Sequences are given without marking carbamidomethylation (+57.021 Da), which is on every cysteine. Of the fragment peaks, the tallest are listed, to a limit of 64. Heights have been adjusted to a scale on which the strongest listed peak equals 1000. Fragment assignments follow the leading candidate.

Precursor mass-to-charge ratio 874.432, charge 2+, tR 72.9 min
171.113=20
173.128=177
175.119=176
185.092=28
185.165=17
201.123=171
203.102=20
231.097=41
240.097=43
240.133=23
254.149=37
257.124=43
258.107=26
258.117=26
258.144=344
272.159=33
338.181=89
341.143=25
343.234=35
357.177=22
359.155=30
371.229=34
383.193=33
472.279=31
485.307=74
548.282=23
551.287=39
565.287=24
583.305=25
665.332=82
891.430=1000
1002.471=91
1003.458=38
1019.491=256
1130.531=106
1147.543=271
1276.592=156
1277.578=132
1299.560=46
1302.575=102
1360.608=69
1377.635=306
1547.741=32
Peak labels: 175.119: y1; 338.181: y2; 551.287: y4; 665.332: y5; 891.430: y7; 1019.491: y8; 1147.543: y9; 1276.592: y10; 1377.635: y11; 1547.741: y13; 201.123: b2; 258.144: b3; 371.229: b4; 472.279: b5; 1002.471: y8-NH3; 1130.531: y9-NH3; 1360.608: y11-NH3; 240.133: b3-H2O; 583.305: b6-H2O; 173.128: a2; 343.234: a4; 171.113: LG internal; 203.102: TE-CO internal; 231.097: TE internal; 240.097: EQ-H2O internal; 254.149: GLT-H2O internal; 257.124: QQ internal; 258.107: EQ internal; 272.159: GLT internal; 341.143: PEN internal; 359.155: TEQ internal
Proposed peptide: SLGLTEQQPENNVYR (0.99)
Elemental formula: C74H118N22O27
Explained intensity: 87%
Backbone bonds with an ion: 11 of 14
Taxon: Ruegeria pomeroyi
Specificity: one end was not made by the enzyme
Order not fixed by the main ion series: S1-L2, P9-E10, N12-V13

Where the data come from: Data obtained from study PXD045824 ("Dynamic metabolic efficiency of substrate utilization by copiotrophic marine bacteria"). Species listed for the study: Alteromonas macleodii and Ruegeria pomeroyi DSS-3. The sample: strain: DSS-3; material: cells; medium: acetate. Proteins were cut into peptides with trypsin. The data come from Orbitrap Fusion.